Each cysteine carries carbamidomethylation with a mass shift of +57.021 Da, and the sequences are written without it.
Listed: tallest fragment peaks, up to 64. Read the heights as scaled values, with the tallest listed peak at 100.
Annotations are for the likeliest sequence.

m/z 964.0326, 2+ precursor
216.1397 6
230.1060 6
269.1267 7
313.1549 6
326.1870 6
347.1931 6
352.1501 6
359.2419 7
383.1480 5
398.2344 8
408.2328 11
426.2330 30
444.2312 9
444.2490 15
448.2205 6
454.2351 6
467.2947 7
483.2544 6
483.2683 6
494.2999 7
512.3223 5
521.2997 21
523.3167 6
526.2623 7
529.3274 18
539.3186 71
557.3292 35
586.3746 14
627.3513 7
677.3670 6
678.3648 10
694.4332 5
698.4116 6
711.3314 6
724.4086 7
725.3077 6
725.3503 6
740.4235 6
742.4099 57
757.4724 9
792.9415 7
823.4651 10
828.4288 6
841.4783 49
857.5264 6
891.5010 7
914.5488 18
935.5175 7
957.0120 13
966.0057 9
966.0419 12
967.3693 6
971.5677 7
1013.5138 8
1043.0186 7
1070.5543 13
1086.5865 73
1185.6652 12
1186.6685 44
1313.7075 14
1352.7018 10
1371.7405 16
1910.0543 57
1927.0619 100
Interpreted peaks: 359.2419: y3 +LAR; 586.3746: y5 +NI; 857.5264: y8 +TAV; 914.5488: y9 +G; 971.5677: y10 +G; 1086.5865: y11 +N[+0.9840]; 1185.6652: y12 +V; 1313.7075: y13 +Q; 792.9415: y16(2+) +TIG; 935.5175: y19(2+) +ATL; 444.2490: b5; 557.3292: b6 +I; 742.4099: b8 +GQ; 841.4783: b9 +V; 1013.5138: b11 +N[+0.9840]G; 1070.5543: b12 +G; 677.3670: y14-17(2+); 891.5010: y18-17(2+); 426.2330: b5-18; 539.3186: b6-18; 724.4086: b8-18; 823.4651: b9-18; 1927.0619: prec
Rank 1: GATLTIGQVN[+0.9840]GGTAVNILAR
Reliability: 0.99
Calculated mass: 1926.0534 Da; Matched intensity: 58%; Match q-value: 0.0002; Taxon: Caulobacter vibrioides

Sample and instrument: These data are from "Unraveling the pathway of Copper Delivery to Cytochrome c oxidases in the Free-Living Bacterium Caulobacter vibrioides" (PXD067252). The sample is from Caulobacter vibrioides NA1000. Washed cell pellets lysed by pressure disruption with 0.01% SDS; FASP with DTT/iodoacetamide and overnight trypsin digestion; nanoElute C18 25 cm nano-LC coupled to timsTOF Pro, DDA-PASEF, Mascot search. The sample: strain: NA1000; material: whole cells. The peptides come from proteins digested with trypsin. The measurements were made on timsTOF Pro.